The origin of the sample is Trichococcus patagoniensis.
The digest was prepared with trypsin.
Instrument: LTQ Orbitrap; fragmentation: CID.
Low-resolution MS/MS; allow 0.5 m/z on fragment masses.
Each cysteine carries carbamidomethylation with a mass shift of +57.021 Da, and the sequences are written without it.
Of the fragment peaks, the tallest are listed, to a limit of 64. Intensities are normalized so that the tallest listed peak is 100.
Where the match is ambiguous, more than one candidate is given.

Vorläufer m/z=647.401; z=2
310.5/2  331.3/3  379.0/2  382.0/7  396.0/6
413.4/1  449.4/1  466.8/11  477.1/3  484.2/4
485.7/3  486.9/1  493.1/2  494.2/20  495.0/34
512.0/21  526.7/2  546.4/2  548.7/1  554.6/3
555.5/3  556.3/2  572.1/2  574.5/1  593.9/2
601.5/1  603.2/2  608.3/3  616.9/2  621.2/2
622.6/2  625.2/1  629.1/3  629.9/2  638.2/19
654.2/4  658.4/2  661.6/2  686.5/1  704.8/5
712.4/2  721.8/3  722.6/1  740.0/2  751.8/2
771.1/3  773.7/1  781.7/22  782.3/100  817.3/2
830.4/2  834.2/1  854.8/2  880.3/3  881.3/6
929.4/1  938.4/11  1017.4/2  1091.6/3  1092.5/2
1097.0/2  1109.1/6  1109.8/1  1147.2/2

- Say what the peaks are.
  {"y8": 782.3, "y9 +V": 881.3, "y10 +G": 938.4, "y11^2 +N": 526.7, "b6": 512.0, "b5-17": 396.0, "b6-18": 494.2, "b6-17": 495.0, "a6": 484.2, "precursor-18^2": 638.2}

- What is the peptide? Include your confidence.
  ALGNGVPIGALLAK (secure)

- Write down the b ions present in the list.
  b6.

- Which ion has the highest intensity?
  At m/z 782.3: y8, corresponding to the last 8 residues (PIGALLAK), charge 1+.